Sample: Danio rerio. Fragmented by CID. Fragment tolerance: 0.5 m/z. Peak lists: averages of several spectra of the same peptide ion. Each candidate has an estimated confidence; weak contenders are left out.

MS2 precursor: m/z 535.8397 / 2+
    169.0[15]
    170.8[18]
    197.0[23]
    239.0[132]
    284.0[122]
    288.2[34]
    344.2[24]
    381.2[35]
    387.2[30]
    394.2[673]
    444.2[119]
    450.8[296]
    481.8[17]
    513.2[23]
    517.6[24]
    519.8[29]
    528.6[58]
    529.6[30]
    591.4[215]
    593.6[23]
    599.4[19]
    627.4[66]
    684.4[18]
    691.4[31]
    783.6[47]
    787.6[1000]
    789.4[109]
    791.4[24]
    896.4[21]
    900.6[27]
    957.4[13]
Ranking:
1) LGLPVFGVLR	99%
Modifications: none | Formula: C52H87N13O11 | Intensity explained: 82% | Order taken from the database: L1-G2
Fragment assignments: 284.0 (b(3)), 288.2 (y(2)), 381.2 (b(4)), 387.2 (y(3)), 394.2 (y(7)++), 444.2 (y(4)), 450.8 (y(8)++), 591.4 (y(5)), 627.4 (b(6)), 684.4 (b(7)), 783.6 (b(8)), 787.6 (y(7)), 896.4 (b(9)), 900.6 (y(8))